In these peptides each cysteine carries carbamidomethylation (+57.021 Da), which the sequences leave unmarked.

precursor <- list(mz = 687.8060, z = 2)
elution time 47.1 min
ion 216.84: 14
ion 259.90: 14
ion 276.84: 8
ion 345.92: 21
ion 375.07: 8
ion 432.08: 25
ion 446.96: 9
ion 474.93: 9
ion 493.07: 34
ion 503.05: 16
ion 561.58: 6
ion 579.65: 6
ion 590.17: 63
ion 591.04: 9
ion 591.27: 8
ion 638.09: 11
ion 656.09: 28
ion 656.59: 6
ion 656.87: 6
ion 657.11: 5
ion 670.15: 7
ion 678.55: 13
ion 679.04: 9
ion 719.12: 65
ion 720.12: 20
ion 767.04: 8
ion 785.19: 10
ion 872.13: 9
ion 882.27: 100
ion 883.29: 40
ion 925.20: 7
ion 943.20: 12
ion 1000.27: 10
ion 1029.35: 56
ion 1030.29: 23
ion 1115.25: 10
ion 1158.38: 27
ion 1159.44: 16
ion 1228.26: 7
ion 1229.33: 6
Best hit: TDEFYESAGDLK
Assignment confidence: 99%
Alternatives: none
Error: -0.9 ppm; Explained intensity: 91%; Backbone bonds with an ion: 10 of 11; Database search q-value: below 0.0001; Precursor neutral mass: 1373.597 Da; Residues whose order the peaks leave open: T1-D2
Interpreted peaks:
ion 216.84: 14 [b2]
ion 259.90: 14 [y2]
ion 276.84: 8 [unassigned]
ion 345.92: 21 [b3]
ion 375.07: 8 [y3]
ion 432.08: 25 [y4]
ion 446.96: 9 [unassigned]
ion 474.93: 9 [b4-H2O]
ion 493.07: 34 [b4]
ion 503.05: 16 [y5]
ion 561.58: 6 [unassigned]
ion 579.65: 6 [y10 2+]
ion 590.17: 63 [y6]
ion 591.04: 9 [y6 iso1]
ion 591.27: 8 [unassigned]
ion 638.09: 11 [b5-H2O]
ion 656.09: 28 [b5]
ion 656.59: 6 [unassigned]
ion 656.87: 6 [unassigned]
ion 657.11: 5 [unassigned]
ion 670.15: 7 [unassigned]
ion 678.55: 13 [precursor-H2O 2+]
ion 679.04: 9 [unassigned]
ion 719.12: 65 [y7]
ion 720.12: 20 [y7 iso1]
ion 767.04: 8 [b6-H2O]
ion 785.19: 10 [b6]
ion 872.13: 9 [b7]
ion 882.27: 100 [y8]
ion 883.29: 40 [y8 iso1]
ion 925.20: 7 [b8-H2O]
ion 943.20: 12 [b8]
ion 1000.27: 10 [b9]
ion 1029.35: 56 [y9]
ion 1030.29: 23 [y9 iso1]
ion 1115.25: 10 [b10]
ion 1158.38: 27 [y10]
ion 1159.44: 16 [y10 iso1]
ion 1228.26: 7 [b11]
ion 1229.33: 6 [b11 iso1]

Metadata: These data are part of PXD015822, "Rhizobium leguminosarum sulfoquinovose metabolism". Sample source (organism): Rhizobium cf. leguminosarum. Experimental condition: material: whole cell lysate; treatment: sulfoquinovose. Proteins were proteolysed with trypsin. Fragmentation by CID; spectra measured on LTQ Orbitrap Elite. Fragment m/z values are accurate only to about 0.5.